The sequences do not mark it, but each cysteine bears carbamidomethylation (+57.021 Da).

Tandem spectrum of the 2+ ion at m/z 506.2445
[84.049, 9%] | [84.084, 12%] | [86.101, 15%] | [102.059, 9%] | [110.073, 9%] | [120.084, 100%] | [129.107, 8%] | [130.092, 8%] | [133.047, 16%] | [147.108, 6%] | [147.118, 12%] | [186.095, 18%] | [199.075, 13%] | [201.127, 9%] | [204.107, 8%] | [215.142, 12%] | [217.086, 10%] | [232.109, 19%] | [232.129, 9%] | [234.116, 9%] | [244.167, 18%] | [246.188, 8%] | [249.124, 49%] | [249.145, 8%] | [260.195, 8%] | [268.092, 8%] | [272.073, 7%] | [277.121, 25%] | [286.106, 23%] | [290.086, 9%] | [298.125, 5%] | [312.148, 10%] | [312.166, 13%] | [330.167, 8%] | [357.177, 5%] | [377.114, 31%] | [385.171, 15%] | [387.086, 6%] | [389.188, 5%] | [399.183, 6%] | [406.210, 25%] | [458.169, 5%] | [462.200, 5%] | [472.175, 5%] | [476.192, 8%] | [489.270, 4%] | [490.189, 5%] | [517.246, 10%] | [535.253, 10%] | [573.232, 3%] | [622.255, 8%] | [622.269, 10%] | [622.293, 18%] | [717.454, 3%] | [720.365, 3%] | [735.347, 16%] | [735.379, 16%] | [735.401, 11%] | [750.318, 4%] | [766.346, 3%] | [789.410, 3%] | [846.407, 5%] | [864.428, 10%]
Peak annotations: 120.08 = Imm-F; 246.19 = y(2); 249.12 = a(2); 277.12 = b(2); 330.17 = internal EIS; 377.11 = internal SEC; 389.19 = y(3)-NH3; 406.21 = y(3); 517.25 = y(4)-H2O; 535.25 = y(4); 622.29 = y(5); 735.38 = y(6); 846.41 = y(7)-H2O; 864.43 = y(7)
Matches:
* FEISECVK (confident)
Modifications: only the fixed ones
Molecular formula: C44H70N10O15S
Bonds covered: 6 of 7
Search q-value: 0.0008
Protein match: Chaperone protein HtpG (htpG, P56116)
Protein's organism: Helicobacter pylori
Residues the ladder does not order: V7-K8

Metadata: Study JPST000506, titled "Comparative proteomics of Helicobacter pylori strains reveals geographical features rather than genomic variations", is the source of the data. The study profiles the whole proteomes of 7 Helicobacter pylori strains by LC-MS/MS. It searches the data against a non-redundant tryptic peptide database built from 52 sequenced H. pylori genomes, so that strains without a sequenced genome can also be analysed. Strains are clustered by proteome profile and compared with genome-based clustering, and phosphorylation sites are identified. Sample details: organism: Helicobacter pylori. For digestion, trypsin was used.